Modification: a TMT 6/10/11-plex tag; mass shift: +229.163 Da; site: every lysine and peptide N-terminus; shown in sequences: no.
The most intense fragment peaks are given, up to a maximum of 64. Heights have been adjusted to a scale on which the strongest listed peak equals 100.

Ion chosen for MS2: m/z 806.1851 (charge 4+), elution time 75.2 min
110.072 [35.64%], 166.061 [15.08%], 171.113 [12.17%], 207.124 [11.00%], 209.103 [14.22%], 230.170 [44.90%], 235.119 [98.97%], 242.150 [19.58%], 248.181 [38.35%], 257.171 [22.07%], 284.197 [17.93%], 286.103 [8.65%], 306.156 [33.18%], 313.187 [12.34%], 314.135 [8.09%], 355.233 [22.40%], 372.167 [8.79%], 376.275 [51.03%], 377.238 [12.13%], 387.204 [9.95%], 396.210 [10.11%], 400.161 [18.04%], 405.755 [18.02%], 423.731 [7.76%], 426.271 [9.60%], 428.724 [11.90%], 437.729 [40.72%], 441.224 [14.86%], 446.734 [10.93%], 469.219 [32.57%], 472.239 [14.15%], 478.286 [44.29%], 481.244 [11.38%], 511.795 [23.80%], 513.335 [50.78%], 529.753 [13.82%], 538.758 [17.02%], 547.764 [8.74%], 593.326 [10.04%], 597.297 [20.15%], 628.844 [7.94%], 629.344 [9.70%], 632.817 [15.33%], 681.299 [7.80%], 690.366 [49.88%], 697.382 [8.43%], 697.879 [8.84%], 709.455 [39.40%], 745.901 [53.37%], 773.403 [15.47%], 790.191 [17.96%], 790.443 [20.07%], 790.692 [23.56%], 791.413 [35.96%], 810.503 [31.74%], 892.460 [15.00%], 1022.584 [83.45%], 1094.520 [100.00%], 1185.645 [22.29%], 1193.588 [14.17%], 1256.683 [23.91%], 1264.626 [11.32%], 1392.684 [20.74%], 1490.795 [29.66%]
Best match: FTPDTTSDVAAGILIPHAYPDTPVHK (prob. 99%)
Formula: C142[13C]8H231N33[15N]2O43; Calculated monoisotopic mass: 3220.7174 Da; Matched intensity: 76%; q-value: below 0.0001; Observed mass: 3220.711 Da
Peak labels:
  110.072 H immonium
  171.113 internal-VA
  207.124 internal-PH-CO
  209.103 internal-HA
  230.170 intact tag
  235.119 internal-PH
  242.150 internal-VAA
  257.171 y2++
  284.197 internal-GIL
  306.156 internal-PHA
  313.187 internal-AAGI
  314.135 internal-TPD
  355.233 y4++
  372.167 internal-HAY
  376.275 y1
  377.238 b1
  405.755 y5++
  469.219 internal-PHAY
  478.286 b2
  511.795 y7++
  513.335 y2
  593.326 y8++
  628.844 y9++
  629.344 y9++ isotope
  681.299 internal-PHAYPD
  690.366 b4
  709.455 y4
  745.901 y11++
  773.403 b5-H2O
  791.413 b5
  810.503 y5
  892.460 b6
  1022.584 y7
  1094.520 b8
  1185.645 y8
  1193.588 b9
  1256.683 y9
  1264.626 b10
  1392.684 b12
  1490.795 y11

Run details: Source species: Equus caballus. Sample details: strain: Warmblood; material: gluteus medius muscle; mixed groups: myofibrillar myopathy and control horses in one TMT10 set; extract: RIPA buffer protein extract, tryptic peptides. Protease: trypsin. Mass spectrometer: Q Exactive HF.